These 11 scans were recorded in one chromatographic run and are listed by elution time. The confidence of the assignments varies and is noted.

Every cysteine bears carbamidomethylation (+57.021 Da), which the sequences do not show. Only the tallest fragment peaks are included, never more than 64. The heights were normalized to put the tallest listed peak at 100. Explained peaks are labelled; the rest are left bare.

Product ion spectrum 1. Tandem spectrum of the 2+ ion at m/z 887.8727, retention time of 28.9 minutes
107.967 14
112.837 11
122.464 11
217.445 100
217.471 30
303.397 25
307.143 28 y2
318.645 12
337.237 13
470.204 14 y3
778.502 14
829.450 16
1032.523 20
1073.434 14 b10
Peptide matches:
  SENKNEGQDATMYCK - 0.60
Neutral mass: 1773.731 Da

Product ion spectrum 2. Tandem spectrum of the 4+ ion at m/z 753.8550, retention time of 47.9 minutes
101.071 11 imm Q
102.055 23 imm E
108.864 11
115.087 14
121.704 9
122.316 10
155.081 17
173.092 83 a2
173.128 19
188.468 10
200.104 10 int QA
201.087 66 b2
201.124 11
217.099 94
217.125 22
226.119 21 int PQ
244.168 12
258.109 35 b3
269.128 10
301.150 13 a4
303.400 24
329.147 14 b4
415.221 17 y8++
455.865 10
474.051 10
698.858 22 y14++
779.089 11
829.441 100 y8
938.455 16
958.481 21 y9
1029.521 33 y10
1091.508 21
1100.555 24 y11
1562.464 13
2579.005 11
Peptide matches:
  AEGAATEEEGTPKESEPQAAAEPAEAKEGK - 0.90
Mods: none
Chemical formula: C124H198N34O53
Calculated monoisotopic mass: 3011.3843 Da
Backbone bonds with an ion: 8 of 29
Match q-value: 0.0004
Protein match: Brain acid soluble protein 1 (BASP1, P80723)
Taxon: Homo sapiens
Neutral mass: 3011.391 Da

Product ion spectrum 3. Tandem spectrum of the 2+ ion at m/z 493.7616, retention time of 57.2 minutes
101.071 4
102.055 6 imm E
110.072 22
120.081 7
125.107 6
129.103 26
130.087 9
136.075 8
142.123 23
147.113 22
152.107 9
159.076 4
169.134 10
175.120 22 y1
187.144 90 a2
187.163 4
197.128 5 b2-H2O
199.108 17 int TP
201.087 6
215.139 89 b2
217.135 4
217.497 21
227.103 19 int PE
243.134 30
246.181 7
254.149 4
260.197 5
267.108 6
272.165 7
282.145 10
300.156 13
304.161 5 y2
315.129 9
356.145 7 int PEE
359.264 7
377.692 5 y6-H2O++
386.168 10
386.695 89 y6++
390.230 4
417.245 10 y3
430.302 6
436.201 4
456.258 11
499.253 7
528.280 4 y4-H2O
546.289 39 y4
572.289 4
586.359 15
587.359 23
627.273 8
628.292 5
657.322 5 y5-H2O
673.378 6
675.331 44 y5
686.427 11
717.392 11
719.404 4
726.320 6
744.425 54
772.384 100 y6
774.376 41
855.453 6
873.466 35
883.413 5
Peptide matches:
  LTPEEIER - 0.98
Mods: none
Chemical formula: C42H71N11O16
Calculated monoisotopic mass: 985.5080 Da
Backbone bonds with an ion: 6 of 7
Neutral mass: 985.509 Da
Another precursor seems to contribute: IEANEALVK/2 at m/z 493.78, with y1 at 147.113, b2 at 243.134, y2 at 246.181, y3 at 359.264, y4 at 430.302, b6 at 628.292, y7 at 744.425, y8 at 873.466

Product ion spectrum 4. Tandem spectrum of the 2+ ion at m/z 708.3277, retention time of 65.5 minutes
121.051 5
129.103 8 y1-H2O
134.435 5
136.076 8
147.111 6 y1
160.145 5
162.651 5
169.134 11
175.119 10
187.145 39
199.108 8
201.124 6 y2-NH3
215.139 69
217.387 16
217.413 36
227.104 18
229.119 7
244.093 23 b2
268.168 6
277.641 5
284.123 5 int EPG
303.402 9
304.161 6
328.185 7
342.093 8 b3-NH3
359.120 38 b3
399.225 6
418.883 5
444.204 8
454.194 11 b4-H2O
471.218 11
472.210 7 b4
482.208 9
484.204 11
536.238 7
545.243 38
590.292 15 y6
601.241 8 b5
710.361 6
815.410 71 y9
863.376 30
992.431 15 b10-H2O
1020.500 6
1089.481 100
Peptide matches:
  DQDLEPGAPSMGAK - 0.90
Mods: none
Chemical formula: C58H94N16O23S
Calculated monoisotopic mass: 1414.6398 Da
Backbone bonds with an ion: 6 of 13
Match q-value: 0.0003
Protein match: Bifunctional glutamate/proline--tRNA ligase (EPRS1, P07814)
Taxon: Homo sapiens
Neutral mass: 1414.641 Da

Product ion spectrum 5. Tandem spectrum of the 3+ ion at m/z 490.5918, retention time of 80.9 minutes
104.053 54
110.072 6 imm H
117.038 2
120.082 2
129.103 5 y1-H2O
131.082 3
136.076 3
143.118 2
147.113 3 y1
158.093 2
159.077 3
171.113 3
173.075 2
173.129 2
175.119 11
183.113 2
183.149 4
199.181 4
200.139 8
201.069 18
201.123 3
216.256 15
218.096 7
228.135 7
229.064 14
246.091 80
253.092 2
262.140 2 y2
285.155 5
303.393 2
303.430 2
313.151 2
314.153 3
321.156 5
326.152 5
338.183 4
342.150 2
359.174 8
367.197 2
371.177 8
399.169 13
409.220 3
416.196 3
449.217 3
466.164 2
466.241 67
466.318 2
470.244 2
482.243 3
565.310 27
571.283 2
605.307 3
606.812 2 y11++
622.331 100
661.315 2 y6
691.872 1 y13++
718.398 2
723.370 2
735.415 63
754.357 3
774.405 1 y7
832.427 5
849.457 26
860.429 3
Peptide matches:
  SGLTSLHLAAQEDK - 0.90
Mods: none
Chemical formula: C62H104N18O23
Calculated monoisotopic mass: 1468.7522 Da
Backbone bonds with an ion: 6 of 13
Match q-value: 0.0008
Protein match: Ankyrin-2 (ANK2, Q01484)
Taxon: Homo sapiens
Neutral mass: 1468.754 Da
Another precursor seems to contribute: MNLGVGAYR/2 at m/z 490.75, with y1 at 175.119, b2 at 246.091, y2 at 338.183, b3 at 359.174, y3 at 409.220, b4 at 416.196, y4 at 466.241, y5 at 565.310, y6 at 622.331, y7 at 735.415, y8 at 849.457

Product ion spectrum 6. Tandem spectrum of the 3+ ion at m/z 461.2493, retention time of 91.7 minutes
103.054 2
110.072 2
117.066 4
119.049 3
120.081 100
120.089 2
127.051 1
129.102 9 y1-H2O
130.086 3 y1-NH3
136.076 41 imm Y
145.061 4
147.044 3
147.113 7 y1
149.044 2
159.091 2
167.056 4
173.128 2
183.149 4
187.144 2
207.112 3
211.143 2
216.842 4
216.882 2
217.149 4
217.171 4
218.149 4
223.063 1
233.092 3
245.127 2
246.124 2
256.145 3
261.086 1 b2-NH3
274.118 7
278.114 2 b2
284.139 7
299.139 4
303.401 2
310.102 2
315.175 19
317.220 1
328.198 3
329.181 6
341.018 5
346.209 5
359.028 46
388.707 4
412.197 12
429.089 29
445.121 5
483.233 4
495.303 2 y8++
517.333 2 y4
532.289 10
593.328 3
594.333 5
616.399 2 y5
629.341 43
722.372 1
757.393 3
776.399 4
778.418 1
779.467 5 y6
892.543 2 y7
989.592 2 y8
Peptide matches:
  YNDPIYVKLEK - 0.90
Mods: none
Chemical formula: C65H100N14O19
Calculated monoisotopic mass: 1380.7289 Da
Backbone bonds with an ion: 7 of 10
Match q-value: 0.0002
Neutral mass: 1380.726 Da

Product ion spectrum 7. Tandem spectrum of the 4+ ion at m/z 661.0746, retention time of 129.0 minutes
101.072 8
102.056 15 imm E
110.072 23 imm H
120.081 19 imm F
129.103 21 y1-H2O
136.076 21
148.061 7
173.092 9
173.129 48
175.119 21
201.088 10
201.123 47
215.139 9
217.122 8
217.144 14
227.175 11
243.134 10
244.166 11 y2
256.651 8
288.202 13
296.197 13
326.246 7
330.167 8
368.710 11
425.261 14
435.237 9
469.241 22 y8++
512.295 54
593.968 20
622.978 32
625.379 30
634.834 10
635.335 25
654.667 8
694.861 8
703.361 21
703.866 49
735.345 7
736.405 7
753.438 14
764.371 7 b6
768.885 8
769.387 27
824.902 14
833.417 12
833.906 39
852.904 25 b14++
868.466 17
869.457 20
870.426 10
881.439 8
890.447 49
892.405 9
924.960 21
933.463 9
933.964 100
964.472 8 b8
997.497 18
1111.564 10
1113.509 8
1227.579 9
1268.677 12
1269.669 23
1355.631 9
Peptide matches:
  VREFTMAEIEHFVDPSEKDHPK - 0.60
Neutral mass: 2640.269 Da

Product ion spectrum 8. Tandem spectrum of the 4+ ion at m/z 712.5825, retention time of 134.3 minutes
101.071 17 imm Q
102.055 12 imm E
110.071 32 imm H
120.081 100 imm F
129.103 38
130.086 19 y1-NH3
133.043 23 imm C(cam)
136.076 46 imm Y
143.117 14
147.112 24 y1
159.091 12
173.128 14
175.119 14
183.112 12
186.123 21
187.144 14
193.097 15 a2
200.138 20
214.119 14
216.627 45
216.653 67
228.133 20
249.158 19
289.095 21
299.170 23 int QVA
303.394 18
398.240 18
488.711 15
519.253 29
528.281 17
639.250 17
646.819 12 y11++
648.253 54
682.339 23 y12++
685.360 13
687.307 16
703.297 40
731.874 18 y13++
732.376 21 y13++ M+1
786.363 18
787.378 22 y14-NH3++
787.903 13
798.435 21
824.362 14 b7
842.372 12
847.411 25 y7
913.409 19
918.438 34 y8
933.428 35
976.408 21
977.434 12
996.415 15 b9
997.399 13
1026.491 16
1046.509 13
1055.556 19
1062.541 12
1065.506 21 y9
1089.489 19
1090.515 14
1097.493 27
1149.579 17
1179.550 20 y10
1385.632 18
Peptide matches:
  GYFHTFAGDTCQVALNFANEEEAKK - 0.90
Mods: only the fixed ones
Chemical formula: C126H183N33O41S
Calculated monoisotopic mass: 2846.2970 Da
Backbone bonds with an ion: 10 of 24
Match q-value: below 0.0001
Protein match: Actin nucleation-promoting factor WASL (WASL, O00401)
Taxon: Homo sapiens
Neutral mass: 2846.301 Da

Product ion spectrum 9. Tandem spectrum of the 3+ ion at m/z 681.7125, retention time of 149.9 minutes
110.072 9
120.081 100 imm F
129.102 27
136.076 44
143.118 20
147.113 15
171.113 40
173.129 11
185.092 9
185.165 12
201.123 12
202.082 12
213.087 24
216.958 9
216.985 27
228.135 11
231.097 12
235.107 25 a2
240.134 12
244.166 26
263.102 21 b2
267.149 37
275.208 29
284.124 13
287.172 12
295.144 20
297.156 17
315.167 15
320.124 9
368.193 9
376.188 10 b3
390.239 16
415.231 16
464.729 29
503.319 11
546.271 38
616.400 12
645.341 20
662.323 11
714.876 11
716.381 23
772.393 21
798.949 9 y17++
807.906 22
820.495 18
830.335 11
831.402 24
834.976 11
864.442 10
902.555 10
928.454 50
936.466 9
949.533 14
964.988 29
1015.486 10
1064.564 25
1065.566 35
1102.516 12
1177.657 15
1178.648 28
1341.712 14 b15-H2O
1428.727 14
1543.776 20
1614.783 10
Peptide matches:
  DFLAGGVAAAVSKTAVAPIER - 0.55
Neutral mass: 2042.116 Da
Another precursor seems to contribute: LGGSLADSYLDEGFLLDKK/3 at m/z 681.02, with y1 at 147.113, b2 at 171.113, b3 at 228.135, y2 at 275.208, b4 at 315.167, y4 at 503.319, y5 at 616.400, y7 at 820.495, y8 at 949.533, y9 at 1064.564

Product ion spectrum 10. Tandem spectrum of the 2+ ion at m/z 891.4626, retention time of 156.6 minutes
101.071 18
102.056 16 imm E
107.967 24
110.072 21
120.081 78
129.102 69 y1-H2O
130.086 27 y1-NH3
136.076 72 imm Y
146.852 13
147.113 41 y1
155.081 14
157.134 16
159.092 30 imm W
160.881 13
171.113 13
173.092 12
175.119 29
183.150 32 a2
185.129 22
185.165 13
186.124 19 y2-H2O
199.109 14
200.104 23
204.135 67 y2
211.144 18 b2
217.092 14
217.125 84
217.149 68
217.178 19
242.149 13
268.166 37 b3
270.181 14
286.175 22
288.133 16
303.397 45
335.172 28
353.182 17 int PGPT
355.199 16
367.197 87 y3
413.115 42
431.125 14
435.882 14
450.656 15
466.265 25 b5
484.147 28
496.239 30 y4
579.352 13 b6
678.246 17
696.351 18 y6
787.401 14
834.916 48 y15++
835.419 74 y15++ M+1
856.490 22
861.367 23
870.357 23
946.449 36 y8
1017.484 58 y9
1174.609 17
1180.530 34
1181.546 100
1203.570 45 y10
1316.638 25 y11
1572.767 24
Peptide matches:
  LPGPTLWASYSLEYGK - 0.99
Mods: none
Chemical formula: C85H124N18O24
Calculated monoisotopic mass: 1780.9036 Da
Backbone bonds with an ion: 12 of 15
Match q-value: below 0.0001
Protein match: Adenine phosphoribosyltransferase (APRT, P07741)
Taxon: Homo sapiens
Neutral mass: 1780.911 Da

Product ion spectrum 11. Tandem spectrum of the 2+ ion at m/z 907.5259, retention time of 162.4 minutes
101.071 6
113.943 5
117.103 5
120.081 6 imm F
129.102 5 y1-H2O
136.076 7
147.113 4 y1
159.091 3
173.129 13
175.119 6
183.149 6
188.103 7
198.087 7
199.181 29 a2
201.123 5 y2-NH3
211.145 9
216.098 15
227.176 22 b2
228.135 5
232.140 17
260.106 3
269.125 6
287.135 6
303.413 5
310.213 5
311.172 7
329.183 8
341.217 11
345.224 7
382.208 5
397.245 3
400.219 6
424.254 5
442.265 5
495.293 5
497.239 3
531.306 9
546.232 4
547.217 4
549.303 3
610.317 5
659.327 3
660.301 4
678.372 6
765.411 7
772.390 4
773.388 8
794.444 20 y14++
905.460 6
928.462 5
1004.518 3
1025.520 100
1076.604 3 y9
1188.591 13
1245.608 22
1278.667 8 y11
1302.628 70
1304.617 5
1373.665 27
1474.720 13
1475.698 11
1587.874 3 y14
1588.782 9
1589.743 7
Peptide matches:
  LLPLVSDEVFIRDVAK - 0.90
Mods: none
Chemical formula: C84H140N20O24
Calculated monoisotopic mass: 1813.0349 Da
Backbone bonds with an ion: 4 of 15
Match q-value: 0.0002
Protein match: Glycogen phosphorylase, brain form (PYGB, P11216)
Taxon: Homo sapiens
Neutral mass: 1813.037 Da
Another precursor seems to contribute: LLNTAGGYPYSFWIGR/2 at m/z 907.97, with y1 at 175.119, y2 at 232.140, b3 at 341.217, y3 at 345.224, b4 at 442.265, y4 at 531.306, y5 at 678.372, y7 at 928.462, y8 at 1025.520, y9 at 1188.591, y10 at 1245.608, y11 at 1302.628, y12 at 1373.665, y13 at 1474.720

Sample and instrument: Sample from Homo sapiens. Non-targeted proteomics of post-mortem brain tissue from Parkinson's disease patients with a GBA1 mutation, idiopathic Parkinson's disease patients and matched controls. The study asks how protein levels and pathways differ between these groups across five brain regions. Sample details: material: brain tissue; clinical group: idiopathic Parkinson's disease. Protein digestion was performed with trypsin. Note that the data were acquired on Q Exactive HF with HCD fragmentation.